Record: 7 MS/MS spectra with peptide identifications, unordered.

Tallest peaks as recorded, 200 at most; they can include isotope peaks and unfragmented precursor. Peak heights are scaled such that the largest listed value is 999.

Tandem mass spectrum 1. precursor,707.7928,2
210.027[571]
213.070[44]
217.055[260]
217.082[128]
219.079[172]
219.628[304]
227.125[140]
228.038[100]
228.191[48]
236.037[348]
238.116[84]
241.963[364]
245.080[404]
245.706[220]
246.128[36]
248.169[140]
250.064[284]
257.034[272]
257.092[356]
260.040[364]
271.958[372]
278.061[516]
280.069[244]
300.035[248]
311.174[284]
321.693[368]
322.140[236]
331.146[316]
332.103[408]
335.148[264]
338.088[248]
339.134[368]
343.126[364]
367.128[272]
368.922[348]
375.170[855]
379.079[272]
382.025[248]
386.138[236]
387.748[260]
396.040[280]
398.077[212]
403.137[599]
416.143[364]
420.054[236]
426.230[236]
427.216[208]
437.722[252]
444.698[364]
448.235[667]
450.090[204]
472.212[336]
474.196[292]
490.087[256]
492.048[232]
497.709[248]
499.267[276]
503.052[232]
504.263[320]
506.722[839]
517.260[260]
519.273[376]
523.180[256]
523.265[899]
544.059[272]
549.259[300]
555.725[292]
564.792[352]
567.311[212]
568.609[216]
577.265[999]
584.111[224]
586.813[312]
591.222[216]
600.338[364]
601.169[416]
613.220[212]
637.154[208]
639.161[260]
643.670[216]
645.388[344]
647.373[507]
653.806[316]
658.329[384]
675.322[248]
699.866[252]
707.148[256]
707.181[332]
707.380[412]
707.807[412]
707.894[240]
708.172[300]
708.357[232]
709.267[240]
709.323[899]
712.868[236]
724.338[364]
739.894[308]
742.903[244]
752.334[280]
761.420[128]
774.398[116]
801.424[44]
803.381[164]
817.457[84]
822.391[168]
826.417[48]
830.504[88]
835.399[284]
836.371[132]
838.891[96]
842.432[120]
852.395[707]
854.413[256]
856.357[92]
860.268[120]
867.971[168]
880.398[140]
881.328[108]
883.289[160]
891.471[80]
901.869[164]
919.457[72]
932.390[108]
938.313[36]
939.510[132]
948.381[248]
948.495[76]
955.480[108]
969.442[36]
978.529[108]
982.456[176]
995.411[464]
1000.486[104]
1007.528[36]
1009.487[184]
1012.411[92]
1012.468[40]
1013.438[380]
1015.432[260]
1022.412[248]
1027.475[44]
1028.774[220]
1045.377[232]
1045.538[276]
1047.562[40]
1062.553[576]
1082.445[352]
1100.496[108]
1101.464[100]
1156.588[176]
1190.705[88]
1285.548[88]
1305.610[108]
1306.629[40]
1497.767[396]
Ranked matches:
#1 EDASC[Carbamidomethyl]QFELC[Carbamidomethyl]R [99%]
Precursor error: +4.1 ppm | Bonds covered: 8 of 10 | Organism: Saccharomyces cerevisiae | Precursor neutral mass: 1413.571 Da
Explained peaks: y4 at 577.265, y7 2+ at 506.722, y6 at 852.395, y3 at 448.235, b4 at 403.137, y7-NH3 at 995.411, b2 at 245.080, y5 at 724.338, y8-NH3 at 1082.445, y2 at 335.148, y7-H2O 2+ at 497.709, a2 at 217.082, y7 at 1012.411, y10 at 1285.548

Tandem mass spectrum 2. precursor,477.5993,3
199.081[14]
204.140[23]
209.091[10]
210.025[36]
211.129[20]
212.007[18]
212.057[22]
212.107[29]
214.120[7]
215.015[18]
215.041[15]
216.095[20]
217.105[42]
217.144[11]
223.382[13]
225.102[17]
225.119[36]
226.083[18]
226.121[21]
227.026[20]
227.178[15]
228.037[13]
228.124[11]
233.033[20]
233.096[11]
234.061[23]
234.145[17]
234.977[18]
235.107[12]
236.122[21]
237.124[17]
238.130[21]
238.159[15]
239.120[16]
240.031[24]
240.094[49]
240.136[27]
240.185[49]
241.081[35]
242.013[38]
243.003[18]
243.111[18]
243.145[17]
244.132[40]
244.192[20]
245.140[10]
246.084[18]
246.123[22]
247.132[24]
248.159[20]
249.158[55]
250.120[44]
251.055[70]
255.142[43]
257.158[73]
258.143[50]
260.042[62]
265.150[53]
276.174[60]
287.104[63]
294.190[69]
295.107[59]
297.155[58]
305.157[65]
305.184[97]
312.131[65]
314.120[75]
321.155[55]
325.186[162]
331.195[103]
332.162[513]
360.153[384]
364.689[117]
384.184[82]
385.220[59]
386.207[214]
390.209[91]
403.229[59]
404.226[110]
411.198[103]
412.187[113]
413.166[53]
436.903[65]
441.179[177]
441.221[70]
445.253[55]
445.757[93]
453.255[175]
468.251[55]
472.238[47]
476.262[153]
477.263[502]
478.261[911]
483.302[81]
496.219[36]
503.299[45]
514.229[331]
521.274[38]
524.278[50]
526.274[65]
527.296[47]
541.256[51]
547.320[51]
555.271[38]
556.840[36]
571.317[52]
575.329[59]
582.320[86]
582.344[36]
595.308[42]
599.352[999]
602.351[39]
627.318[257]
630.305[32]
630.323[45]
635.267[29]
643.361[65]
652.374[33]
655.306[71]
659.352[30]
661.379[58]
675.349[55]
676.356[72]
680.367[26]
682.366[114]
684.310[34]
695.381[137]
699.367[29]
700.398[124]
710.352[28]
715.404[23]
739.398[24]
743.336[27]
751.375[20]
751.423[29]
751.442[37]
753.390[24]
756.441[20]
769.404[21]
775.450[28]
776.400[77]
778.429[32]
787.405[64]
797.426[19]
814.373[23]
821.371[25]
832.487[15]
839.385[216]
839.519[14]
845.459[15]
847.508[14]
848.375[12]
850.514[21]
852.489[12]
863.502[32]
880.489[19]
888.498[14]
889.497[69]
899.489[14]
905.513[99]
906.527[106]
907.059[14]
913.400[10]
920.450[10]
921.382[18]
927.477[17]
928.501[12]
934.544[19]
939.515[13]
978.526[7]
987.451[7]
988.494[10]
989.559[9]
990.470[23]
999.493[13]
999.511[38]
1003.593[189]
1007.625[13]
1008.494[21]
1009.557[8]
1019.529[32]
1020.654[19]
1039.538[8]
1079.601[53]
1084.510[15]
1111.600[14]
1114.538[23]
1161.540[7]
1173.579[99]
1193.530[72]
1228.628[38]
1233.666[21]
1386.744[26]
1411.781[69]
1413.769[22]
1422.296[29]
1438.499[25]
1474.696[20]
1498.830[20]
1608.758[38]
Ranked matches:
#1 QSNVLLDKDITGK [90%]
Precursor error: -1.1 ppm | Bonds covered: 5 of 12 | Organism: Saccharomyces cerevisiae | Precursor neutral mass: 1429.776 Da
Explained peaks: y11-H2O 2+ at 599.352, b4-NH3 at 412.187, b4-H2O at 411.198, y6 2+ at 331.195, y3 at 305.184, y7 at 776.400, y8 at 889.497, b3-H2O at 312.131, y12-NH3 2+ at 643.361, y6 at 661.379, y8 2+ at 445.253, y5-H2O 2+ at 258.143, b5-H2O at 524.278, int LDKD at 472.238, b2 at 216.095, b8-H2O at 880.489

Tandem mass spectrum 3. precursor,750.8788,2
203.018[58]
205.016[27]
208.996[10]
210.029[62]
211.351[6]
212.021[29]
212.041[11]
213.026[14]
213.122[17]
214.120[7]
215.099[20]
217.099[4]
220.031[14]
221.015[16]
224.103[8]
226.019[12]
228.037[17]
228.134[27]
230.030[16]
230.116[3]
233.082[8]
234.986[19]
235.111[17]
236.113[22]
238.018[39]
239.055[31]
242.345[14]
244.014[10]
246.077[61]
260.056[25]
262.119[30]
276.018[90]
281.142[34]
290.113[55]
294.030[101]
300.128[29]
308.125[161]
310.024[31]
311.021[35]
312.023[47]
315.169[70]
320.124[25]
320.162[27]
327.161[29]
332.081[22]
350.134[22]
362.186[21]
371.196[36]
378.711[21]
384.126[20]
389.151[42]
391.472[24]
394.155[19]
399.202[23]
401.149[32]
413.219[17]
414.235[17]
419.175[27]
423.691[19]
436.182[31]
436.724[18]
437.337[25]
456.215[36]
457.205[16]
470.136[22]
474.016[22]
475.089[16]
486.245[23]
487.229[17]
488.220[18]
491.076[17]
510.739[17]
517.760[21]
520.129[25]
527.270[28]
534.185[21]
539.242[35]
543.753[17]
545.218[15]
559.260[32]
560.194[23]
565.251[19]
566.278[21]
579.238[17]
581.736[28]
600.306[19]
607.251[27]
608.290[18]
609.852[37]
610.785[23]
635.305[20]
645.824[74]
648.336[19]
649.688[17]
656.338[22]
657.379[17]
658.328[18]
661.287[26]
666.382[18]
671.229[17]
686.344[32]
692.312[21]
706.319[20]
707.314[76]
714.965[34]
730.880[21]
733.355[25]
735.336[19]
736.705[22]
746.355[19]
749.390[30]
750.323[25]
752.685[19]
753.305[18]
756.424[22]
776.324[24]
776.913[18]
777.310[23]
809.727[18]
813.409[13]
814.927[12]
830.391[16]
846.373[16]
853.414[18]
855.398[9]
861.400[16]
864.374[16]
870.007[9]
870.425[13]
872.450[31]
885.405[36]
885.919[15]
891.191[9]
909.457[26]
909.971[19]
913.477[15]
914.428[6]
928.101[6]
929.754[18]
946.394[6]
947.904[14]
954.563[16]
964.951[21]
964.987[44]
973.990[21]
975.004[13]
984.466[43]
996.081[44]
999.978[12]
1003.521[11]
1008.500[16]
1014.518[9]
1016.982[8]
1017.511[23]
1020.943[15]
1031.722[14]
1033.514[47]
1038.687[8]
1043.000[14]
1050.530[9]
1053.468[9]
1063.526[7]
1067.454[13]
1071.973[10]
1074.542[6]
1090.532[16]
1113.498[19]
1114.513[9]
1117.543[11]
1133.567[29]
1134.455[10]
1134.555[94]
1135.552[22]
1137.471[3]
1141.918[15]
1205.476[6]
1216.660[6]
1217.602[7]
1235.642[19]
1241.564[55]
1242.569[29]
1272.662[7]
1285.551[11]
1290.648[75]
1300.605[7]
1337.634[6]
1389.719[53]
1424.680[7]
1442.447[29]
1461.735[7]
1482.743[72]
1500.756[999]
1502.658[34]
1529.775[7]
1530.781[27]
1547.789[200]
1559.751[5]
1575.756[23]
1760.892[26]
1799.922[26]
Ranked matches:
#1 QREYYLMEQLK [90%]
Precursor error: -0.8 ppm | Bonds covered: 4 of 10 | Organism: Saccharomyces cerevisiae | Precursor neutral mass: 1499.743 Da
Explained peaks: p at 1500.756, b9 at 1241.564, b7 at 984.466, b4-H2O at 559.260, b9 isotope at 1242.569, y5 at 648.336, b8 at 1113.498, b6 at 853.414, b10-NH3 at 1337.634

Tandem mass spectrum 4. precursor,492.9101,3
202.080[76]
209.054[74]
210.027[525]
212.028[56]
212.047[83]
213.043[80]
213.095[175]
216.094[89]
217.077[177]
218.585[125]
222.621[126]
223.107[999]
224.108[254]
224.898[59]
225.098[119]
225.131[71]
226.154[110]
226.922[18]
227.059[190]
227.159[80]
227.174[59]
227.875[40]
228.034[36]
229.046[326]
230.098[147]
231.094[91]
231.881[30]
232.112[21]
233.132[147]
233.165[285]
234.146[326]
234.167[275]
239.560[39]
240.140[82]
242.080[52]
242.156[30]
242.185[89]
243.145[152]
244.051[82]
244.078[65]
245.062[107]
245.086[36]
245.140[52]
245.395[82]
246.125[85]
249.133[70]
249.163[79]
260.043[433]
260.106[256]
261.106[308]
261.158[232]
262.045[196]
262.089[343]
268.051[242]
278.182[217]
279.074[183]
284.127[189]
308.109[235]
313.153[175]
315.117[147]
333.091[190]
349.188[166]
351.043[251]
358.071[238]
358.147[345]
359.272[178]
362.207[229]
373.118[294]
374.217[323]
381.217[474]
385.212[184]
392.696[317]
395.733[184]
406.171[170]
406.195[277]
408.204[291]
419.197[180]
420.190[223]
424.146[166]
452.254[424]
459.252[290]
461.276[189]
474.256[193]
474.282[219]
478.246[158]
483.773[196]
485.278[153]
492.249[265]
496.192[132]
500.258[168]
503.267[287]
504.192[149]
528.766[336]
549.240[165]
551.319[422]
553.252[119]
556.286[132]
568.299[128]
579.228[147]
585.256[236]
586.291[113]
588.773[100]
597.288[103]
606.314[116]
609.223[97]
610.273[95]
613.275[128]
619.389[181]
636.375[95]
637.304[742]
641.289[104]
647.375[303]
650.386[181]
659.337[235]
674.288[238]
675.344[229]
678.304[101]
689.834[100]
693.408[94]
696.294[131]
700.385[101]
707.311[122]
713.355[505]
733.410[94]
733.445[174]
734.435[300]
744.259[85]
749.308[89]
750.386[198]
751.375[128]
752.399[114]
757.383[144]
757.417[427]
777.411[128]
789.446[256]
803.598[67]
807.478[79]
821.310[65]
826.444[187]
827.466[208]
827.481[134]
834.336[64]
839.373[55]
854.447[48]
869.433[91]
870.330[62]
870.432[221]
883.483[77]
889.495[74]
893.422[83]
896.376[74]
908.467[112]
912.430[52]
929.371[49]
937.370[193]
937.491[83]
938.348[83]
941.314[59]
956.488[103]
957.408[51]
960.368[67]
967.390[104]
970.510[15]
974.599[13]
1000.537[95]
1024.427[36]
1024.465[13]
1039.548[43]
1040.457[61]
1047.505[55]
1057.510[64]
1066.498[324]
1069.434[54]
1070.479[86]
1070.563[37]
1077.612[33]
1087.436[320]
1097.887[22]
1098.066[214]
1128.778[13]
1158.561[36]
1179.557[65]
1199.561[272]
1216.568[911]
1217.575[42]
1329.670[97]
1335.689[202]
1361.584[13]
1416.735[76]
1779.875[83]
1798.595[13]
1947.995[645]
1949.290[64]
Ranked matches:
#1 FIC[Carbamidomethyl]TELHDNSLK [90%]
Precursor error: +0.4 ppm | Bonds covered: 7 of 11 | Organism: Saccharomyces cerevisiae | Precursor neutral mass: 1475.708 Da
Explained peaks: y10 at 1216.568, y6 at 713.355, y9 2+ at 528.766, a2 at 233.165, y10 3+ at 406.195, b2 at 261.158, y4 at 461.276, y7 at 826.444, y8 2+ at 478.246, b2-H2O at 243.145, y11 at 1329.670, y2-H2O at 242.185, y8-H2O at 937.491, y10 isotope at 1217.575

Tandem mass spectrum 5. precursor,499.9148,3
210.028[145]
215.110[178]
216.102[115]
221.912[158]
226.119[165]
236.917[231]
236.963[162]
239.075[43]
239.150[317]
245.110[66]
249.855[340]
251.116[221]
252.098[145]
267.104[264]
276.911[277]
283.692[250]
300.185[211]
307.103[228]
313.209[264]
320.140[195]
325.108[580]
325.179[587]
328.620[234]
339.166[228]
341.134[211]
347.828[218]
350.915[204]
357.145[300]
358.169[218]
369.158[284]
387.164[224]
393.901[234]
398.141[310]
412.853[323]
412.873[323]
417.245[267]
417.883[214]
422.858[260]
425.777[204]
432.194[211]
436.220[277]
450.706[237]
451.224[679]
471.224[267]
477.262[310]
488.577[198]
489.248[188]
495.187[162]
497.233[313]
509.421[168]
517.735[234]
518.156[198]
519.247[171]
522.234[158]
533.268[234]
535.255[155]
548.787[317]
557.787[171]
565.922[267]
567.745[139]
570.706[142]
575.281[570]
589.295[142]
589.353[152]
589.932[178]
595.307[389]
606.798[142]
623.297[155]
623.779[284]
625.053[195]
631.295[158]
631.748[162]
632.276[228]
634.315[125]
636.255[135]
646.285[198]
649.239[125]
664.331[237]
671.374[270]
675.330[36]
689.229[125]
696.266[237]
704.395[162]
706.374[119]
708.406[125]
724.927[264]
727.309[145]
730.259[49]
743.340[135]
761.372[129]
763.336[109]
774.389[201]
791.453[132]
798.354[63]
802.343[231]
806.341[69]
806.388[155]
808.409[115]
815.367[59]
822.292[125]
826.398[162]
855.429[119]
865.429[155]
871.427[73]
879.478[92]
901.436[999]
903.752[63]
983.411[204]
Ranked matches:
#1 TNGNPIPEEDKQR [85%]
Precursor error: +0.4 ppm | Bonds covered: 4 of 12 | Organism: Saccharomyces cerevisiae | Precursor neutral mass: 1496.723 Da
Explained peaks: y7 at 901.436, y7 2+ at 451.224, b4-H2O at 369.158, b4 at 387.164, b2 at 216.102, y5 at 675.330

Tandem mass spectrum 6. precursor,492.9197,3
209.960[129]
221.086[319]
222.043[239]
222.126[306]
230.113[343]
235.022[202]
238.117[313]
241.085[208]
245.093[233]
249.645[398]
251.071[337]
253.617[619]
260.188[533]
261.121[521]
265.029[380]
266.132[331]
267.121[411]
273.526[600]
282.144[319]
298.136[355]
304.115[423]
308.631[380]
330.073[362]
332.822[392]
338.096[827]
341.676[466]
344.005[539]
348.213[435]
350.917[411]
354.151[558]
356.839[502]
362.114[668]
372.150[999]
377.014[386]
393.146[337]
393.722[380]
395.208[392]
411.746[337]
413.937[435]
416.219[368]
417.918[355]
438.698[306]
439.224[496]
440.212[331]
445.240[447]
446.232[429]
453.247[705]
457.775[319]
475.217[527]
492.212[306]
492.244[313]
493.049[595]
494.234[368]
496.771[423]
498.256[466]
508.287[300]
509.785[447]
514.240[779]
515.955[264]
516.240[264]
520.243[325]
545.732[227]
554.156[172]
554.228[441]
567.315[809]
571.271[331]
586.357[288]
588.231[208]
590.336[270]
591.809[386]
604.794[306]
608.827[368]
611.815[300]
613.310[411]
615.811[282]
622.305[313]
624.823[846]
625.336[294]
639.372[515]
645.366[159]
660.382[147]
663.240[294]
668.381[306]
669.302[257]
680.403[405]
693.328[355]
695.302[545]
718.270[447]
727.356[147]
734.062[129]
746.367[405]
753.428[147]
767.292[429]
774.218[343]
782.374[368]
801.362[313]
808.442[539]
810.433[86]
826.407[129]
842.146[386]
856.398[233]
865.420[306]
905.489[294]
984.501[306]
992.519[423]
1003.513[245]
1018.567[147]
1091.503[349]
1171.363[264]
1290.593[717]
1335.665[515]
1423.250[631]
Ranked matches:
#1 NEQISPEAHPNLK [90%]
Precursor error: +0.3 ppm | Bonds covered: 4 of 12 | Organism: Saccharomyces cerevisiae | Precursor neutral mass: 1475.737 Da
Explained peaks: b3 at 372.150, y8 2+ at 453.247, y7 at 808.442, y9 2+ at 496.771, y9 at 992.519, y11-NH3 2+ at 608.827, y8 at 905.489

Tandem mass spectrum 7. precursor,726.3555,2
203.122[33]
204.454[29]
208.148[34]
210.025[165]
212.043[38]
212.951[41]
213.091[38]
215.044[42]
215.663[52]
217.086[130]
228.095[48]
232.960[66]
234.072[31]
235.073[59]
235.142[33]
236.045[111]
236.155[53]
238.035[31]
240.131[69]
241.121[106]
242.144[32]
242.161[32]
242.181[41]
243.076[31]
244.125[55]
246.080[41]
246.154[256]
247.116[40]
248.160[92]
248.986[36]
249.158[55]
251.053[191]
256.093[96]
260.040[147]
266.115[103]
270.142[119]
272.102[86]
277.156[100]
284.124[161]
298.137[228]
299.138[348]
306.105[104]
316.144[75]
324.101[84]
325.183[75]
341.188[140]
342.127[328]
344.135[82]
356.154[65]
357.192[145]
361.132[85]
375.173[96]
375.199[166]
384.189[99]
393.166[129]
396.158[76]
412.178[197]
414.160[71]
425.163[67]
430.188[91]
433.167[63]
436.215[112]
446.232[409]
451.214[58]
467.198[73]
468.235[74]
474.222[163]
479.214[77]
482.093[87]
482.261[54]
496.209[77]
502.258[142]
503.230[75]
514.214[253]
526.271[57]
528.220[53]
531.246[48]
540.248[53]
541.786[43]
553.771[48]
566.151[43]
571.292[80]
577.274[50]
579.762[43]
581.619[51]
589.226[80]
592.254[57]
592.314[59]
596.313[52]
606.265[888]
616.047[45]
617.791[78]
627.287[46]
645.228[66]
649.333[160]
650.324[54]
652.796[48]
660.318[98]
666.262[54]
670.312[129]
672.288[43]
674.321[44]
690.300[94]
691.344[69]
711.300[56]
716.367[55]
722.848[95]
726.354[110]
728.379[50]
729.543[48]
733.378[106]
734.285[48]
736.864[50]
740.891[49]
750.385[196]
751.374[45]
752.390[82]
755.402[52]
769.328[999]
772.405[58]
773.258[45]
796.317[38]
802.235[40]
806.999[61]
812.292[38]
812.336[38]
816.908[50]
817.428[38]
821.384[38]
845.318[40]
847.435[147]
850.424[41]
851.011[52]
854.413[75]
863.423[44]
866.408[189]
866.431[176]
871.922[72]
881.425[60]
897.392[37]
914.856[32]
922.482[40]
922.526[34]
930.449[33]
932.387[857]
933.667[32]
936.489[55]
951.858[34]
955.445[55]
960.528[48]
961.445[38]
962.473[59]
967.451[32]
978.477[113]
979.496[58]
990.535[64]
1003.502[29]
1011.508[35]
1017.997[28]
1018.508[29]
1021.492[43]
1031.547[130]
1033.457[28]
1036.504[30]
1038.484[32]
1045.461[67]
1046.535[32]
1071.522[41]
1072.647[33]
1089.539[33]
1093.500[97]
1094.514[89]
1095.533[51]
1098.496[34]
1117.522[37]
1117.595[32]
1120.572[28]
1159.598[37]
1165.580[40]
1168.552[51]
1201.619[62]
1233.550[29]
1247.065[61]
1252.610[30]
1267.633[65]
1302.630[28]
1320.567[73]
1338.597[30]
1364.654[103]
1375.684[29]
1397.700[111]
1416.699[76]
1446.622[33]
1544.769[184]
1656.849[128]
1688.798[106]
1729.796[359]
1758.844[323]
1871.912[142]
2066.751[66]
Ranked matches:
#1 LSGTDLDTFTPER [90%]
Precursor error: +1.7 ppm | Bonds covered: 6 of 12 | Organism: Saccharomyces cerevisiae | Precursor neutral mass: 1450.696 Da
Explained peaks: y6 at 750.385, b5 at 474.222, y5 at 649.333, y4 at 502.258, b4-H2O at 341.188, y8 at 978.477, p 2+ at 726.354, y3-NH3 at 384.189, y9 at 1093.500, y11-NH3 2+ at 617.791, b3-H2O at 240.131, y8-NH3 at 961.445, y12 at 1338.597, y11-H2O at 1233.550

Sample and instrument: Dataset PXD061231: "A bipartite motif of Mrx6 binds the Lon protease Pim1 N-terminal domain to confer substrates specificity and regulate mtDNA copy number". Source organism: Saccharomyces cerevisiae. The study asks how the Pet20-domain protein Mrx6, with Pet20 and Mam33, regulates mitochondrial DNA copy number in budding yeast through the Lon protease Pim1. Mitochondrial proteomes and immunoprecipitates from wild-type and mutant strains were analysed by LC-MS/MS to find proteins stabilised when the Mrx6-Pim1 interaction is lost. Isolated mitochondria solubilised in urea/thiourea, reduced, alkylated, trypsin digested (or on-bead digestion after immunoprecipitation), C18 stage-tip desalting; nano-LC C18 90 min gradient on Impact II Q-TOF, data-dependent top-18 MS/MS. Digestion was done with trypsin. Analysis was carried out on impact II. These are deconvoluted peaks, so an ion of higher charge, the precursor included, can appear at its 1+ m/z.